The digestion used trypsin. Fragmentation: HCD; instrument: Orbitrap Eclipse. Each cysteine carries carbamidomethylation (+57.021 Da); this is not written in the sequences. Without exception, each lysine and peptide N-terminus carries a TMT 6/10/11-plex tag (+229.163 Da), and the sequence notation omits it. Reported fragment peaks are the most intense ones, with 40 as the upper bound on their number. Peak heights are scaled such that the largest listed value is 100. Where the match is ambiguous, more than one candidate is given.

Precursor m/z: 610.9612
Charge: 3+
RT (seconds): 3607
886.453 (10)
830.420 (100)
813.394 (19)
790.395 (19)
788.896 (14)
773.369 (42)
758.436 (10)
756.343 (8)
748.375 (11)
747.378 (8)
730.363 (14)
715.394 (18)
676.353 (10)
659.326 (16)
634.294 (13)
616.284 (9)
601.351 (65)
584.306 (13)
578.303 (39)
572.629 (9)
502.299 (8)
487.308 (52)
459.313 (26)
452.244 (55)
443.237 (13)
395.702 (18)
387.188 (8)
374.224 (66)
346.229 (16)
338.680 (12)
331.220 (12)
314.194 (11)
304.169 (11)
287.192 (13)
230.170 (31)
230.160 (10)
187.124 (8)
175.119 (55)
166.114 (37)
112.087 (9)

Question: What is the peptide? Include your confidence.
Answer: GSINNDINS[Phospho]FERR (almost certain, 99%)

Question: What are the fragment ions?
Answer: 175.12 y_1 +R, 331.22 y_2 +R, 166.11 y_2(2+), 304.17 y_4(2+) +FE, 287.19 b_1 +G, 374.22 b_2 +S, 487.31 b_3 +I, 601.35 b_4 +N, 715.39 b_5 +N, 830.42 b_6 +D, 314.19 y_2-17, 443.24 y_3-17, 676.35 y_5-98, 338.68 y_5-98(2+), 790.40 y_6-98, 395.70 y_6-98(2+), 452.24 y_7-98(2+), 813.39 b_6-17, 346.23 a_2, 459.31 a_3, 578.30 p-98(3+), 112.09 imm R-17, 230.17 tag ion